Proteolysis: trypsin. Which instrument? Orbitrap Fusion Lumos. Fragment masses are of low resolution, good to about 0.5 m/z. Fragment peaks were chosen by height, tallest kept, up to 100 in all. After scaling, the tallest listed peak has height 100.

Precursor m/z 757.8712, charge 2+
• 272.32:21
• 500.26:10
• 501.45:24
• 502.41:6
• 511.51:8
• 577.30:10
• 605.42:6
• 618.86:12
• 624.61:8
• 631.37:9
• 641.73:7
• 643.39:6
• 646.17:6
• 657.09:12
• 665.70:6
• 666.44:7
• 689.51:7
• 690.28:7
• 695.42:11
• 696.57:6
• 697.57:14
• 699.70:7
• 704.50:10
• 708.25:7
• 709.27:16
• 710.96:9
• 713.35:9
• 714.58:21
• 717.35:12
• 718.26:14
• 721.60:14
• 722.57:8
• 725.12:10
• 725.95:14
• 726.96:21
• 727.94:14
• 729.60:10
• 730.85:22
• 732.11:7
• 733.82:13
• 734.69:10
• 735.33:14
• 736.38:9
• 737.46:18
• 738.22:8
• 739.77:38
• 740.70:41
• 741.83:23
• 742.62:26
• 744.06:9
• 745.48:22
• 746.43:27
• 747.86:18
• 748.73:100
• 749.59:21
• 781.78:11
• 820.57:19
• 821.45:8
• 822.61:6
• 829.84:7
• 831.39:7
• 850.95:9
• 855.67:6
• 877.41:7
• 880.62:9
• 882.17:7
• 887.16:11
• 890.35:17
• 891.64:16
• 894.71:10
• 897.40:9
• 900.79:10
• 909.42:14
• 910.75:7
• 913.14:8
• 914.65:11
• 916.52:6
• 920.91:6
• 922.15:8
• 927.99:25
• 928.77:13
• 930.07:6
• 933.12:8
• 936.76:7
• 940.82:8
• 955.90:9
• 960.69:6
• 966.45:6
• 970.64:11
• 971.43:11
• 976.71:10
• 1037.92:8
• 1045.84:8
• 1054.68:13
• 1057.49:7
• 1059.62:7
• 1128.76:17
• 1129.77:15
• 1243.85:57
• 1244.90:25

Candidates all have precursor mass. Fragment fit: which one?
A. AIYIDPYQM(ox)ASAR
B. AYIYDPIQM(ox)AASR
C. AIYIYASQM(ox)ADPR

Pick C, AIYIYASQM(ox)ADPR. Matches among the b and y ions: 3 for A, 3 for B and 14 for C.

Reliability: almost certain, 99%
Marked peaks:
- 272.32: y2
- 605.42: y5
- 820.57: y7
- 891.64: y8
- 1054.68: y9
- 624.61: b5
- 910.75: b8
- 1128.76: b10
- 1243.85: b11
- 748.73: p-H2O 2+
- 821.45: y7 13C
- 1129.77: b10 13C
- 1244.90: b11 13C